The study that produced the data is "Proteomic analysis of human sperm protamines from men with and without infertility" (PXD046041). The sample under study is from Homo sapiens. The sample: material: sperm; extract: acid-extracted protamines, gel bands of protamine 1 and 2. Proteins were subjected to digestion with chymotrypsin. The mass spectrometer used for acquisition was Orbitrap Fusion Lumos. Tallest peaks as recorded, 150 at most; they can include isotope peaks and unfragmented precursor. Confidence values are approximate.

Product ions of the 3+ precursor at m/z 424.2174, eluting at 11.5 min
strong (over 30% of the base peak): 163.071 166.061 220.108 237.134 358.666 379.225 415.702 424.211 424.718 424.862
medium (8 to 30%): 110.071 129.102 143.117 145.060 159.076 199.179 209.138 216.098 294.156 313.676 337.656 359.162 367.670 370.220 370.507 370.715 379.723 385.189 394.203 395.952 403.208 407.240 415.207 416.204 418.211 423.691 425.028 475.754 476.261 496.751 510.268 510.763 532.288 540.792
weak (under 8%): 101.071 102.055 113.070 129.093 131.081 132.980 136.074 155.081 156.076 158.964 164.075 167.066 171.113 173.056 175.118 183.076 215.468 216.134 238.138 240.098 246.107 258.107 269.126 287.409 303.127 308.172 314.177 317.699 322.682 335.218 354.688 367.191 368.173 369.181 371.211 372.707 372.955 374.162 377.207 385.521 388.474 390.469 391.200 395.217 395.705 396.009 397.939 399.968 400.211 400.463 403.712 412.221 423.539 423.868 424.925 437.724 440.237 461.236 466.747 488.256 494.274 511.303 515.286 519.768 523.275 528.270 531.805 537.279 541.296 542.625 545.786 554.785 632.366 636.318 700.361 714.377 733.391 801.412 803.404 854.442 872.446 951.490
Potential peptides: {"VHGLSKEQASASG": 0.99}
Formula: C52H87N17O20 | Calculated mass: 1269.6313 Da | Explained intensity: 28% | Bond coverage: 7 of 12 | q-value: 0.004 | Cleavage: one end was not made by the enzyme | Residues the ladder does not order: V1-H2, K6-Q8, S10-A11, S12-G13
Peak assignments:
ion	m/z
b2	237.134
y2	163.071
immonium H	110.071
a2	209.138
b3	294.156
y2-H2O	145.060
b10-H2O^2+	510.268
y3-H2O	216.098
precursor-H2O^3+	418.211
b5-H2O	476.261
b4	407.240
b10-NH3^2+	510.763
b9^2+	475.754
b8^2+	440.237
b11-H2O^2+	545.786
b11^2+	554.785
b2 isotope	238.138
y4-H2O	303.127
b7-H2O	733.391
b5	494.274
b9-H2O^2+	466.747
immonium Q	101.071
y5-H2O	374.162
y2 isotope	164.075
int(HGL)	308.172
immonium E	102.055
int(SAS)	246.107